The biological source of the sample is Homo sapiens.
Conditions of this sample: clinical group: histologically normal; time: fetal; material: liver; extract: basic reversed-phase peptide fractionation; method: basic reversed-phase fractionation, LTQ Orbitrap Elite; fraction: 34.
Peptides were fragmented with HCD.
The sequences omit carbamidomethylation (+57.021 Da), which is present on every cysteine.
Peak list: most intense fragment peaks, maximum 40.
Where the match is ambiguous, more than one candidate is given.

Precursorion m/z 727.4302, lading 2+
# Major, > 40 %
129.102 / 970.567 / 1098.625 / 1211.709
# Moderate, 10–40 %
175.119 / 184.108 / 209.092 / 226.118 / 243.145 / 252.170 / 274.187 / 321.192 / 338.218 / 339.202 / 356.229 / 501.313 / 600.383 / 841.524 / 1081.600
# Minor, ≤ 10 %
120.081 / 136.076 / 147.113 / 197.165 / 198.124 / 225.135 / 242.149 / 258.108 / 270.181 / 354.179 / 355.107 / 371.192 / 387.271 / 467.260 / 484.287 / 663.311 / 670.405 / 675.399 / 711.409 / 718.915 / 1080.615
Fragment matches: 175.119 = y1 +R | 274.187 = y2 +V | 387.271 = y3 +L | 501.313 = y4 +N | 600.383 = y5 +V | 841.524 = y7 +LQ | 970.567 = y8 +E | 1098.625 = y9 +Q | 1211.709 = y10 +L | 670.405 = y11++ +K | 243.145 = b2 +NK | 356.229 = b3 +L | 484.287 = b4 +Q | 711.409 = y6-NH3 | 1080.615 = y9-H2O | 1081.600 = y9-NH3 | 225.135 = b2-H2O | 226.118 = b2-NH3 | 338.218 = b3-H2O | 339.202 = b3-NH3 | 467.260 = b4-NH3 | 718.915 = p-NH3++ | 242.149 = internal LQ | 258.108 = internal QE | 371.192 = internal LQE
Candidate: NKLQELQVNLVR
Conf.: very strong
Elemental formula: C63H112N20O19; Theoretical neutral mass: 1452.8413 Da; Mass error: +3.2 ppm; Explained intensity: 76%; Observed mass: 1452.846 Da; Order not fixed by the main ion series: L6-Q7